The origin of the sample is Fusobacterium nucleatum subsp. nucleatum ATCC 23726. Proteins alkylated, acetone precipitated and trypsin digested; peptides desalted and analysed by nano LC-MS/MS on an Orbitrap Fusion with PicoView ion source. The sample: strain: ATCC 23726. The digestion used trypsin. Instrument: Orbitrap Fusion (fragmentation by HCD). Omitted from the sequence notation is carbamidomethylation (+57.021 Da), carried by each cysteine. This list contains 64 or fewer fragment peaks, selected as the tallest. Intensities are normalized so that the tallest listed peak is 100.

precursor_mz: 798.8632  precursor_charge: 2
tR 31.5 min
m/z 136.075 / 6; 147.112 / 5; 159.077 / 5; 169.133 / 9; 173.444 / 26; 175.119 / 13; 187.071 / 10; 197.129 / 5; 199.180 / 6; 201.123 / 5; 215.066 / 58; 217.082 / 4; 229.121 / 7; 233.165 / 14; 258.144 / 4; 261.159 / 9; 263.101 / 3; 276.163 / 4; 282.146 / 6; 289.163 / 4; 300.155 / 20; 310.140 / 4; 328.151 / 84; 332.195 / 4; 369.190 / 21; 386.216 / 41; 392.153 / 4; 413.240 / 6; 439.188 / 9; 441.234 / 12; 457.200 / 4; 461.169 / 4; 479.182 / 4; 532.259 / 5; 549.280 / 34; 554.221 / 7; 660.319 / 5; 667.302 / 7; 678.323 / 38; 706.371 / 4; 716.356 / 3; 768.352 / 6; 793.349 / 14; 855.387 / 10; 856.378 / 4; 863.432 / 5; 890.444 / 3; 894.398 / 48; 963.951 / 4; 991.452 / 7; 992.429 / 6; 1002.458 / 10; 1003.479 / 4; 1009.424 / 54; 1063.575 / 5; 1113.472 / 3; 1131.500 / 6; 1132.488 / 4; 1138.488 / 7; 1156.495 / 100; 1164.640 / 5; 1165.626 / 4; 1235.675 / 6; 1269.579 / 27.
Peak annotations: 136.075 -> imm. Y, 175.119 -> y1+, 187.071 -> a2+, 201.123 -> DI-CO internal, 215.066 -> b2+, 217.082 -> DT internal, 229.121 -> DI internal, 233.165 -> IF-CO internal, 261.159 -> IF internal, 263.101 -> FD internal, 289.163 -> y2+, 300.155 -> a3+, 310.140 -> b3-H2O+, 328.151 -> b3+, 369.190 -> y3-NH3+, 386.216 -> y3+, 413.240 -> a4+, 439.188 -> y7-NH3++, 441.234 -> b4+, 479.182 -> FDTD internal, 549.280 -> y4+, 678.323 -> y5+, 793.349 -> y6+, 894.398 -> y7+, 1009.424 -> y8+, 1138.488 -> y9-H2O+, 1156.495 -> y9+, 1269.579 -> y10+
Possible sequences:
#1 (+42.01)-GDIIFDTDEYPNR | 85%
Monoisotopic mass: 1595.7104 Da | Error: +0.9 ppm | Explained intensity: 76% | Cleavages seen: 11 of 12 | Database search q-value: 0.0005 | Protein match: Acetyl-CoA C-acetyltransferase (atoB, D5RE94) | Position in protein: 210-222 | Species: Fusobacterium nucleatum | Order not fixed by the main ion series: G1-D2